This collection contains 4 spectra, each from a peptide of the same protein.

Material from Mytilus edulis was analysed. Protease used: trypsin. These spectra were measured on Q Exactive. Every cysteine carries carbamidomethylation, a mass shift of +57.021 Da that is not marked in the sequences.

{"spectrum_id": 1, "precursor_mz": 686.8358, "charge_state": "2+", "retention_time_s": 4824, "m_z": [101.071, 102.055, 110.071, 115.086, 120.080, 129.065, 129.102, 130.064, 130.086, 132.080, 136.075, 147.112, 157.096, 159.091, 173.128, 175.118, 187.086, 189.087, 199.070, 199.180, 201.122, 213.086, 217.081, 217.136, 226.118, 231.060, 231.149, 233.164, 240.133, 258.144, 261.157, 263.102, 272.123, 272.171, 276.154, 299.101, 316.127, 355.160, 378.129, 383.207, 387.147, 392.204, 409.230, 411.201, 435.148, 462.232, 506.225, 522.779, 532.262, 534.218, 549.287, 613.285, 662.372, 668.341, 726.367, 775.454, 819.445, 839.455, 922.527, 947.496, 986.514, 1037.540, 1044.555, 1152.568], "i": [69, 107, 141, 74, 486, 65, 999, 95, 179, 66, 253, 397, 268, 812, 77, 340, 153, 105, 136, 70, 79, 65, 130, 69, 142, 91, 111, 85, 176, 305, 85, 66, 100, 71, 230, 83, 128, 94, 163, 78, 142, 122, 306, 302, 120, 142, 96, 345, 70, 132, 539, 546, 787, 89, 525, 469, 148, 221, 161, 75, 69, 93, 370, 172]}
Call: GVDDFIIGM(ox)PHR - 99%
Fragment assignments:
- 175.118: y1 +R
- 409.230: y3 +PH
- 613.285: y5 +GM(ox)
- 726.367: y6 +I
- 839.455: y7 +I
- 986.514: y8 +F
- 157.096: b2 +GV
- 272.123: b3 +D
- 387.147: b4 +D
- 534.218: b5 +F
- 392.204: y3-NH3
- 549.287: y5-CH4SO
- 662.372: y6-CH4SO
- 775.454: y7-CH4SO
- 922.527: y8-CH4SO
- 1152.568: y10-CH4SO
- 129.102: a2
- 506.225: a5
- 378.129: int(DDF)
- 110.071: H immonium
- 120.080: F immonium

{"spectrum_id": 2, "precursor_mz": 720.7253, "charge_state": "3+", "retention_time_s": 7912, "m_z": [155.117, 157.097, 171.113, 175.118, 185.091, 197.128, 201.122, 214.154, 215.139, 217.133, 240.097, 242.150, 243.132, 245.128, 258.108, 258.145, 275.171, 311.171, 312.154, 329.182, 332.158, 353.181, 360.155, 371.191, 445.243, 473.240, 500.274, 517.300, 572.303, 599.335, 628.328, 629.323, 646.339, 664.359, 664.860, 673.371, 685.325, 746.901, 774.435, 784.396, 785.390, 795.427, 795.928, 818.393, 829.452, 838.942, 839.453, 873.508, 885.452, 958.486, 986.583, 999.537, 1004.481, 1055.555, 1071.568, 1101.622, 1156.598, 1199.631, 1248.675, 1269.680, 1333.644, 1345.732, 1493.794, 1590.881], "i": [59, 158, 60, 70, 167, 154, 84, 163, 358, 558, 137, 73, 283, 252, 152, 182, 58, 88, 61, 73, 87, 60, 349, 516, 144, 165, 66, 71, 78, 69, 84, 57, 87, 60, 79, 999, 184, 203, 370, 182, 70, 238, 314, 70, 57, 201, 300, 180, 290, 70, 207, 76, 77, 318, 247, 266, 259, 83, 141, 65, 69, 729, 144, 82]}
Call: IEQISPFPFDLVKEEIQK - 99%
Fragment assignments:
- 275.171: y2 +QK
- 517.300: y4 +EI
- 646.339: y5 +E
- 774.435: y6 +K
- 873.508: y7 +V
- 986.583: y8 +L
- 1101.622: y9 +D
- 1248.675: y10 +F
- 1345.732: y11 +P
- 673.371: y11(2+)
- 746.901: y12(2+) +F
- 795.427: y13(2+) +P
- 838.942: y14(2+) +S
- 243.132: b2 +IE
- 371.191: b3 +Q
- 258.145: y2-NH3
- 500.274: y4-NH3
- 628.328: y5-H2O
- 629.323: y5-NH3
- 664.359: y11-H2O(2+)
- 664.860: y11-NH3(2+)
- 353.181: b3-H2O
- 215.139: a2
- 157.097: int(SP-CO)
- 185.091: int(SP)
- 201.122: int(IS)
- 214.154: int(QI-CO)
- 217.133: int(PF-CO)
- 240.097: int(EQ-H2O)
- 242.150: int(QI)
- 245.128: int(PF)
- 258.108: int(EQ)
- 311.171: int(QIS-H2O)
- 329.182: int(QIS)
- 332.158: int(SPF)
- 360.155: int(PFD)
- 445.243: int(ISPF)
- 473.240: int(PFDL)
- 572.303: int(PFDLV)
- 795.928: y13(2+) 13C

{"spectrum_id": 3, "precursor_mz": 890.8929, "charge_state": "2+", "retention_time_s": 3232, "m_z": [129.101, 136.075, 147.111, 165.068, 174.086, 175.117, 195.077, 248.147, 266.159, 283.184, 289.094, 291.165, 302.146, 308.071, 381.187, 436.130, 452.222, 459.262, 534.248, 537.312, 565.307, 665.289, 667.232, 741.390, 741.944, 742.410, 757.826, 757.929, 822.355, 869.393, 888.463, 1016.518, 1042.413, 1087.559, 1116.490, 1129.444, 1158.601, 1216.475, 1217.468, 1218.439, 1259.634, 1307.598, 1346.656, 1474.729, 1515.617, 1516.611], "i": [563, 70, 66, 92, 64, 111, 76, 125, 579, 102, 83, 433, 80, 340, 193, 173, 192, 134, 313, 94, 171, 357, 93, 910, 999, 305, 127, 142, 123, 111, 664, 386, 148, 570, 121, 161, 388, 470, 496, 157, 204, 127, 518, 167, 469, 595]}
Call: HKDAISSFDDMNEGSK - 99%
Fragment assignments:
- 147.111: y1 +K
- 291.165: y3 +GS
- 534.248: y5 +NE
- 665.289: y6 +M
- 1042.413: y9 +FDD
- 1129.444: y10 +S
- 1216.475: y11 +S
- 1515.617: y14 +DAI
- 822.355: y15(2+) +K
- 266.159: b2 +HK
- 381.187: b3 +D
- 452.222: b4 +A
- 565.307: b5 +I
- 1116.490: b10
- 129.101: y1-H2O
- 248.147: b2-H2O
- 537.312: a5
- 1217.468: y11 13C
- 1516.611: y14 13C

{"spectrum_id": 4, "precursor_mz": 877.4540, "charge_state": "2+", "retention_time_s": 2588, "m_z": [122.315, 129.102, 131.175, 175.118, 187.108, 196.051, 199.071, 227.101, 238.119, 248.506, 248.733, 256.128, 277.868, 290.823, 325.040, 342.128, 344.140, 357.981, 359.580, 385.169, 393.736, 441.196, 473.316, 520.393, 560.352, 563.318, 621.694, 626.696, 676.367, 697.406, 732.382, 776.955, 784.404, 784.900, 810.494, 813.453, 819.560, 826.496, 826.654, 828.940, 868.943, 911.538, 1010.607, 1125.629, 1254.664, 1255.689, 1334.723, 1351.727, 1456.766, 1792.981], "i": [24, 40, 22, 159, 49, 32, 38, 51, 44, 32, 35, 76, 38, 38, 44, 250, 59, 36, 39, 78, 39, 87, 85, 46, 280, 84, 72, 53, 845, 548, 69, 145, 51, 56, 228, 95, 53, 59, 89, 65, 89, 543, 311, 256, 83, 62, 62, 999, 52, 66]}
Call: VSSEPEDVTIHSGLKR - 99%
Fragment assignments:
- 175.118: y1 +R
- 473.316: y4 +GLK
- 560.352: y5 +S
- 697.406: y6 +H
- 810.494: y7 +I
- 911.538: y8 +T
- 1010.607: y9 +V
- 1125.629: y10 +D
- 563.318: y10(2+)
- 1254.664: y11 +E
- 1351.727: y12 +P
- 676.367: y12(2+)
- 784.404: y14(2+) +SE
- 187.108: b2 +VS
- 732.382: y13-NH3(2+)
- 256.128: b3-H2O
- 385.169: b4-H2O
- 868.943: p-NH3(2+)
- 227.101: int(EP)
- 342.128: int(PED)
- 441.196: int(PEDV)
- 784.900: y14(2+) 13C

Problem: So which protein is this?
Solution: oxoglutarate dehydrogenase (succinyl-transferring) (MEDL_47223, A0A8S3TLU8).

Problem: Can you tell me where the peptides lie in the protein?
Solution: GVDDFIIGMPHR (55-66), VSSEPEDVTIHSGLKR (375-390), HKDAISSFDDMNEGSK (617-632), IEQISPFPFDLVKEEIQK (682-699).

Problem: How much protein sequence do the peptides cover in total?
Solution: covered=62; length=774 residues; coverage=8%